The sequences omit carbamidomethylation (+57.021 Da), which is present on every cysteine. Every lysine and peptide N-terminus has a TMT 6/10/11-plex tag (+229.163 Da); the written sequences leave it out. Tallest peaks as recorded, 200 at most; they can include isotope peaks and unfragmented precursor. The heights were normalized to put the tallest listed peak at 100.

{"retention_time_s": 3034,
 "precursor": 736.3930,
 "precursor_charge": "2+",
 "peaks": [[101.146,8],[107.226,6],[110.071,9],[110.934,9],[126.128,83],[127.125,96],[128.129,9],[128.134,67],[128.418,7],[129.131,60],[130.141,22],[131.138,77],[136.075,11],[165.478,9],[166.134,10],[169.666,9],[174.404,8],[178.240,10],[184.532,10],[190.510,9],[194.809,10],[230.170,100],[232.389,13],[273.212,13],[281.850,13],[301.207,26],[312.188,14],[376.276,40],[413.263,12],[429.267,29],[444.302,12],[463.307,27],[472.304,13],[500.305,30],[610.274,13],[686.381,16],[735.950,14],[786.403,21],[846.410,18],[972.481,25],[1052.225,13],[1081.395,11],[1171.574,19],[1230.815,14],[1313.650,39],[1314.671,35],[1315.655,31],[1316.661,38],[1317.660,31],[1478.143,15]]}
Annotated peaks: 376.276 -> y1 +K, 463.307 -> y2 +S, 786.403 -> y4 +CY, 972.481 -> y5 +W, 1171.574 -> y7 +QA, 301.207 -> b1 +A, 429.267 -> b2 +Q, 500.305 -> b3 +A, 686.381 -> b4 +W, 846.410 -> b5 +C, 273.212 -> a1, 472.304 -> a3, 136.075 -> immonium Y, 230.170 -> intact tag, 126.128 -> reporter, 127.125 -> reporter, 128.129 -> reporter, 128.134 -> reporter, 129.131 -> reporter, 130.141 -> reporter, 131.138 -> reporter
Top hit: AQAWCYSK
Est. probability: 99%
Modifications: only the fixed ones
Chemical formula: C61[13C]8H104N14[15N]2O17S
Explained intensity: 65%
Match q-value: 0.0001
Protein match: Ras-related protein Rab-7a (RAB7A, A0ABI7WWQ7)
Residues: 139-146
Order not fixed by the main ion series: none

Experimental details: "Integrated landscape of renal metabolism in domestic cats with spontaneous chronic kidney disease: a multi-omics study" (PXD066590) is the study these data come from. The sample was taken from Felis catus. Recorded for this sample: material: kidney medulla. enzyme=trypsin. The mass spectrometer was Orbitrap Fusion Lumos.